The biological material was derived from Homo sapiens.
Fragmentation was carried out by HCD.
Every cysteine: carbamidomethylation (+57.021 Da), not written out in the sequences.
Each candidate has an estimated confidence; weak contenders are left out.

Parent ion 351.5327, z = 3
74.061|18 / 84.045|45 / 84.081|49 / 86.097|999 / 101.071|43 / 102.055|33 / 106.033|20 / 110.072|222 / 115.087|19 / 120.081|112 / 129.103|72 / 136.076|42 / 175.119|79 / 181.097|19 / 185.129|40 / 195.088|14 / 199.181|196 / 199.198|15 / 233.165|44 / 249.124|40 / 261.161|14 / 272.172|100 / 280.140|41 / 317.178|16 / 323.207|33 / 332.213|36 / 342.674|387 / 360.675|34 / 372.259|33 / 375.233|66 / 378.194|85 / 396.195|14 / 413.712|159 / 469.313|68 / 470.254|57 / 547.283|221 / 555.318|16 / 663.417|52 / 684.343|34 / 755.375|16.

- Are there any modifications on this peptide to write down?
  Yes. Modification list: deamidation on N7.

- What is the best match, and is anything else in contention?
  LIAAHGN(+0.98)SLR
Conf.: secure
Next best: none found

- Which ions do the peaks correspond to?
  imm L/I at 86.097, imm H at 110.072, y1 at 175.119, internal IA at 185.129, internal HG at 195.088, a2 at 199.181, internal AAH at 280.140, y6^2 at 342.674, y3 at 375.233, y7^2 at 378.194, y8^2 at 413.712, y9^2 at 470.254, y5 at 547.283, y6 at 684.343, y7 at 755.375

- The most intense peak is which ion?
  You are looking at imm L/I at m/z 86.097, which corresponds to the immonium ion of leucine or isoleucine.

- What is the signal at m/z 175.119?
  You are looking at y1 at m/z 175.119, which corresponds to the last residue (R), charge 1+.

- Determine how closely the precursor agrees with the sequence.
  Theoretical m/z 351.5331; mass error -1.1 ppm.